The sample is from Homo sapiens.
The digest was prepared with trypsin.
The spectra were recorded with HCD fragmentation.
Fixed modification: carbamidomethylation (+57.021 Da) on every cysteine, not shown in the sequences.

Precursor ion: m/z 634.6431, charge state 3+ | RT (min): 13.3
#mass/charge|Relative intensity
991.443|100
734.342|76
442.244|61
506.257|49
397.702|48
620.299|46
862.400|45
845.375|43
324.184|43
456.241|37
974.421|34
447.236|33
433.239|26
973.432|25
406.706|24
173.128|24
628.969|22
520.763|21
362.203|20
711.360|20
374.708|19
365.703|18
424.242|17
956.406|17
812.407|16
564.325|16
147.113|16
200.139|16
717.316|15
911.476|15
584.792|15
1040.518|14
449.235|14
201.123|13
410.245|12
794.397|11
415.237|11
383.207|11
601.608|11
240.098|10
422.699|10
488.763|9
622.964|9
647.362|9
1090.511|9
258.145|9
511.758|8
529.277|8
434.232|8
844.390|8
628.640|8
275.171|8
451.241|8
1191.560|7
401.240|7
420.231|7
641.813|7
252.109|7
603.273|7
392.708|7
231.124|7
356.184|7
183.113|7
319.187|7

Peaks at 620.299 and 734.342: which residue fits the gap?
Gap 114.043: asparagine (N), residue mass 114.043.

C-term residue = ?
Residue: lysine (K).

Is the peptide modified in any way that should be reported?
Yes, record oxidation on M6.

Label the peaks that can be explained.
{"y(1) +K": 147.11, "y(2) +Q": 275.17, "y(3) +S": 362.20, "y(4) +S": 449.24, "y(5) +G": 506.26, "y(6) +N": 620.30, "y(7) +N": 734.34, "y(8) +Q": 862.40, "y(9) +E": 991.44, "y(10) +V": 1090.51, "y(11) +T": 1191.56, "b(2) +AK": 200.14, "b(4) +HN": 451.24, "b(5) +L": 564.33, "b(6) +M[Oxidation]": 711.36, "b(6)²⁺": 356.18, "b(7) +T": 812.41, "b(7)²⁺": 406.71, "b(8) +V": 911.48, "b(8)²⁺": 456.24, "b(9) +E": 1040.52, "b(9)²⁺": 520.76, "b(10)²⁺ +Q": 584.79, "b(11)²⁺ +N": 641.81, "y(2)-NH3": 258.15, "y(6)-NH3": 603.27, "y(7)-NH3": 717.32, "y(8)-H2O": 844.39, "y(8)-NH3": 845.38, "y(8)-H2O²⁺": 422.70, "y(9)-H2O": 973.43, "y(9)-NH3": 974.42, "b(2)-NH3": 183.11, "b(3)-H2O": 319.19, "b(6)-CH4SO": 647.36, "b(7)-H2O": 794.40, "b(7)-H2O²⁺": 397.70, "b(8)-H2O²⁺": 447.24, "b(9)-H2O²⁺": 511.76, "p-H2O³⁺": 628.64, "p-NH3³⁺": 628.97, "int TV-CO": 173.13, "int TV": 201.12, "int HN": 252.11}

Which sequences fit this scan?
1. AKHNLM[Oxidation]TVEQNNGSSQK, 0.99

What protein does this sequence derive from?
Serine/threonine-protein kinase PRP4 homolog (PRP4K, Q13523), residues 609 to 625.